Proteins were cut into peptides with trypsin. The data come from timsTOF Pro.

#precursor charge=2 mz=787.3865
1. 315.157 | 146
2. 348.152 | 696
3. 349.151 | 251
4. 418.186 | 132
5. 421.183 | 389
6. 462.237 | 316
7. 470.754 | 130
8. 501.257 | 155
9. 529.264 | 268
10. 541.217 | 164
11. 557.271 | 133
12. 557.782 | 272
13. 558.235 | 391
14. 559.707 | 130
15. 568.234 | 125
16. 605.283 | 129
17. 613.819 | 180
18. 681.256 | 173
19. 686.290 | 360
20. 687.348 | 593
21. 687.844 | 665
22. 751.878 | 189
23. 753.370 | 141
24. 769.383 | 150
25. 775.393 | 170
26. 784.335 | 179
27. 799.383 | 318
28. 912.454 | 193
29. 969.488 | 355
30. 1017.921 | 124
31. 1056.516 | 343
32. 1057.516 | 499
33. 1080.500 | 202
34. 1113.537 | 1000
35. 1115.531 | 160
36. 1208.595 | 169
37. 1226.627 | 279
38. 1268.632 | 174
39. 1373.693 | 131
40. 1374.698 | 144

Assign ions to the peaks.
421.183 y3+ +NC[Carbamidomethyl]K | 558.235 y4+ +H | 686.290 y5+ +Q | 799.383 y6+ +L | 912.454 y7+ +L | 969.488 y8+ +G | 1056.516 y9+ +S | 1113.537 y10+ +G | 557.271 y10++ | 1226.627 y11+ +L | 613.819 y11++ | 1373.693 y12+ +F | 687.348 y12++ | 751.878 y13++ +E | 348.152 b3+ +AEF | 605.283 b6+ +LGS | 775.393 b8+ +GL | 541.217 y4-NH3+ | 1208.595 y11-H2O+ | 687.844 y12++ 13C | 1374.698 y12+ 13C

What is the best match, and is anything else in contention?
AEFLGSGLLQHNC[Carbamidomethyl]K (near certain)

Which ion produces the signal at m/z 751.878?
The signal at m/z 751.878 corresponds to y13++, namely the last 13 residues (EFLGSGLLQHNCK), charge 2+.

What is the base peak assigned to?
You are looking at y10+ at m/z 1113.537, which corresponds to the last 10 residues (GSGLLQHNCK), charge 1+.

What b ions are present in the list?
b3, b6 and b8.

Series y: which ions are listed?
y3, y4, y5, y6, y7, y8, y9, y10, y11, y12 and y13.